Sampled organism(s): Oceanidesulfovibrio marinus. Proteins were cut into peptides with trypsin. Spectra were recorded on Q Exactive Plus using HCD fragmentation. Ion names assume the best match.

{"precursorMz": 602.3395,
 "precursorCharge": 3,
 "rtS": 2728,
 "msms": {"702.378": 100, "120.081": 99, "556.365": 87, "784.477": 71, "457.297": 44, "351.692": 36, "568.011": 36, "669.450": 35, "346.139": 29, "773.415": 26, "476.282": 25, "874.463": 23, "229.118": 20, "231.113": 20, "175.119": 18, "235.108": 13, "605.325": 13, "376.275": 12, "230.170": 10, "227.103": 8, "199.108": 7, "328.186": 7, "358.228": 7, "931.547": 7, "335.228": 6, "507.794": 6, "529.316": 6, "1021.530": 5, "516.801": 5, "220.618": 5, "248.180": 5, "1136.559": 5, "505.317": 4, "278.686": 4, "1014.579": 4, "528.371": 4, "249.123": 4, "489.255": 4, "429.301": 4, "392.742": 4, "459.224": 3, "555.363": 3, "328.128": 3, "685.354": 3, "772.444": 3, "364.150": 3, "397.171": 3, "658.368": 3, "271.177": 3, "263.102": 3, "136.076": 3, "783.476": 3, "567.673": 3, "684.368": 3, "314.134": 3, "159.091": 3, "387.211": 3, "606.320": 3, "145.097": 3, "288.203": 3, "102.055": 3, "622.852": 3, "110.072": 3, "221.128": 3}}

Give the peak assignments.
175.119 -> y1; 288.203 -> y2; 476.282 -> y4; 605.325 -> y5; 702.378 -> y6; 351.692 -> y6^2+; 773.415 -> y7; 387.211 -> y7^2+; 874.463 -> y8; 1021.530 -> y9; 1136.559 -> y10; 358.228 -> b2; 457.297 -> b3; 556.365 -> b4; 669.450 -> b5; 784.477 -> b6; 931.547 -> b7; 271.177 -> y2-NH3; 684.368 -> y6-H2O; 685.354 -> y6-NH3; 1014.579 -> b8-H2O; 429.301 -> a3; 528.371 -> a4; 199.108 -> internal PE-CO; 221.128 -> internal FT-CO; 227.103 -> internal PE; 229.118 -> internal ID; 231.113 -> internal FT-H2O; 235.108 -> internal DF-CO; 249.123 -> internal FT; 263.102 -> internal DF; 314.134 -> internal PES; 328.186 -> internal VID; 346.139 -> internal DFT-H2O; 364.150 -> internal DFT; 102.055 -> immonium E; 120.081 -> immonium F; 230.170 -> cleaved tag

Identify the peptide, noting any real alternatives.
(tmt)-GAVVIDFTAPESTIR
Conf.: 99%